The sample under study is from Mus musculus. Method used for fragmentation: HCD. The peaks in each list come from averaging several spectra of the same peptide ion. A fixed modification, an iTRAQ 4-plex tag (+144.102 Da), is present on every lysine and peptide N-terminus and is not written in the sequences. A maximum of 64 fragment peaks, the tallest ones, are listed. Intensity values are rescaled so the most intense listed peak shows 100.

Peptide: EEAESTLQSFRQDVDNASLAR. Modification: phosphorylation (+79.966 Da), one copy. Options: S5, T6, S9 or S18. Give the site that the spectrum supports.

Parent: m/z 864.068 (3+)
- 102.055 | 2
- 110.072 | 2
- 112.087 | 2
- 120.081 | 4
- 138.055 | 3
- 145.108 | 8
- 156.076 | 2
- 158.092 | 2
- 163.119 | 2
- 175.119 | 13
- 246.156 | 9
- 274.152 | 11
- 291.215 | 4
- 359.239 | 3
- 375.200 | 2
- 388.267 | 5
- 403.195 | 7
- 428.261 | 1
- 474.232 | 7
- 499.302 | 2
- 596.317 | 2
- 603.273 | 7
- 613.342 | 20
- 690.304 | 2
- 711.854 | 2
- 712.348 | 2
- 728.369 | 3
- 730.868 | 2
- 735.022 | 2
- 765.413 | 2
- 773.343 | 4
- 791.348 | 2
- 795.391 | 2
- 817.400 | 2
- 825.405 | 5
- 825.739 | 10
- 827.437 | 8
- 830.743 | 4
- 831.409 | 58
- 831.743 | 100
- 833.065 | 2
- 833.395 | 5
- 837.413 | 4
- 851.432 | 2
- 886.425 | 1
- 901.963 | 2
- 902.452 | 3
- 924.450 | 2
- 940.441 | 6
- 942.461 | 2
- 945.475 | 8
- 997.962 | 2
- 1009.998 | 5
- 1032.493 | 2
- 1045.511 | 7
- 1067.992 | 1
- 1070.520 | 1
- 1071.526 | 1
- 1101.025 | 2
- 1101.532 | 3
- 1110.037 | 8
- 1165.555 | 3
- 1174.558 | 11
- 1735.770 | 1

The modification sits at S18, so the peptide is EEAESTLQSFRQDVDNAS[+79.9663]LAR. Take b11++ at 711.854, b13++ at 833.395 and b15++ at 940.441: this evidence fits S18 and not S9. The modification must be on S18, not on T6, to fit b6+ at 791.348, b13++ at 833.395 and b15++ at 940.441. The ions b5+ at 690.304, b13++ at 833.395 and b15++ at 940.441 fit S18 and not S5.

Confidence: 99%
Annotation:
mz,ion
175.119,y1+
246.156,y2+
359.239,y3+
274.152,b1+
403.195,b2+
474.232,b3+
603.273,b4+
690.304,b5+
791.348,b6+
1032.493,b8+
711.854,b11++
833.395,b13++
940.441,b15++
158.092,y1-NH3+
428.261,y4-H3PO4+
499.302,y5-H3PO4+
613.342,y6-H3PO4+
728.369,y7-H3PO4+
827.437,y8-H3PO4+
942.461,y9-H3PO4+
1070.520,y10-H3PO4+
730.868,y13-H3PO4++
851.432,y15-H3PO4++
901.963,y16-H3PO4++
945.475,y17-H3PO4++
1009.998,y18-H3PO4++
1045.511,y19-H3PO4++
1110.037,y20-H3PO4++
773.343,b6-H2O+
886.425,b7-H2O+
375.200,a2+
831.409,precursor-H3PO4+++
102.055,imm E
112.087,imm R-NH3
120.081,imm F
145.108,tag ion
712.348,b11++ isotope
831.743,precursor-H3PO4+++ isotope
902.452,y16-H3PO4++ isotope
1071.526,y10-H3PO4+ isotope